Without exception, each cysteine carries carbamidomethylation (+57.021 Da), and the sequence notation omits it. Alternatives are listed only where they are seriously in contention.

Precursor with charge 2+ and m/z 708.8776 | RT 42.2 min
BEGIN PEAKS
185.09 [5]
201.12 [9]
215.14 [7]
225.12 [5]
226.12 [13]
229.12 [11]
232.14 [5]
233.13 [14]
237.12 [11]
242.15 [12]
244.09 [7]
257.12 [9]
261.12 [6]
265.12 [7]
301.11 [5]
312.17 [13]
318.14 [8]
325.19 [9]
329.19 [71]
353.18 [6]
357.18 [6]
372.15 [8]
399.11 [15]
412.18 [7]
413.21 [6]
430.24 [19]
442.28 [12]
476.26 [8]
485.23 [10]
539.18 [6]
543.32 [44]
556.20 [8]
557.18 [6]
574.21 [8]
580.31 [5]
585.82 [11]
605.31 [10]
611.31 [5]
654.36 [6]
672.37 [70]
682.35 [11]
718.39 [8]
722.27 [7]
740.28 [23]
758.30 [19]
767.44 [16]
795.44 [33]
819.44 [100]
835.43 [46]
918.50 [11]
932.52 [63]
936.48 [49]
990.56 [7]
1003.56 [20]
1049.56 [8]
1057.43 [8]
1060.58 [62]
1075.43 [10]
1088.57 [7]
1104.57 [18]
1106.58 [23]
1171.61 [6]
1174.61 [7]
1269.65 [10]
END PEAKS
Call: LDQGALFETLPGR
ID confidence: 0.99
Mods: none | Molecular formula: C63H101N17O20 | Theoretical neutral mass: 1415.7409 Da | Intensity explained: 54% | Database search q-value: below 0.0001 | Source protein: Uncharacterized protein (CTHT_0033450, G0S5S5) | Residues: 478-490 | Precursor neutral mass: 1415.741 Da
Assigned peaks:
y2: 232.14
y3: 329.19
y4: 442.28
y5: 543.32
y6: 672.37
y7: 819.44
y8: 932.52
y9: 1003.56
y10: 1060.58
b2: 229.12
b3: 357.18
b5: 485.23
b10: 1088.57
y3-NH3: 312.17
y6-H2O: 654.36
y11-NH3: 1171.61
y11-H2O++: 585.82
b6-H2O: 580.31
a2: 201.12
internal TL: 215.14
internal GAL: 242.15
internal DQ: 244.09
internal QGA: 257.12
internal DQG: 301.11
internal DQGA: 372.15
Looks chimeric with: LRDPEALPQGEVTIEGMLR, charge 3, m/z 708.71; its peaks: y4 476.26, y5 605.31, b5 611.31, b6 682.35, y6 718.39, b7 795.44, y8 918.50, y10 1104.57

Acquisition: organism=Thermochaetoides thermophila. Experimental condition: material: purified mitochondrial complex I. The digestion used trypsin. Spectra from Orbitrap Fusion Lumos, fragmentation method HCD.